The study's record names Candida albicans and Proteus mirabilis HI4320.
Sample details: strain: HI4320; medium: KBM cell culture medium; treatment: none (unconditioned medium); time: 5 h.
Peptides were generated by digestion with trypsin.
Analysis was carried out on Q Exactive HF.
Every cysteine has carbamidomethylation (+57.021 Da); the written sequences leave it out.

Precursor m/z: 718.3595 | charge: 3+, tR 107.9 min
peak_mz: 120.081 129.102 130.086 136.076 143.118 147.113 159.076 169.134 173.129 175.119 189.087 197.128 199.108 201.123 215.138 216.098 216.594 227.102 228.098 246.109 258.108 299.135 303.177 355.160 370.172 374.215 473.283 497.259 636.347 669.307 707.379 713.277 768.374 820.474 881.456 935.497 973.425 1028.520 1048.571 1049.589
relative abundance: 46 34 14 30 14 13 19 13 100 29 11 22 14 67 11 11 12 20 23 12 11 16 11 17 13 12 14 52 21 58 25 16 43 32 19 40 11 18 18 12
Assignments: y1 +R = 175.12 | y2 +Q = 303.18 | y4 +GH = 497.26 | y6 +GD = 669.31 | y7 +V = 768.37 | y8 +I = 881.46 | y9 +F = 1028.52 | b2 +SI = 201.12 | a2 = 173.13 | int. VP-CO = 169.13 | int. VP = 197.13 | int. PE-CO = 199.11 | int. PE = 227.10 | int. EQ = 258.11 | int. PEQ = 355.16 | int. PEQEND = 713.28 | imm(F) = 120.08
Top hit: SIVPEQENDLFIVGDGHQR
Est. probability: 0.90
Other possibilities: nothing close
PTMs: none | Molecular formula: C93H145N27O32 | Explained intensity: 57% | Bond coverage: 8 of 18 | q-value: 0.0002 | Protein match: DNA 3'-5' helicase (PMI2477, B4EWU4) | Organism: Proteus mirabilis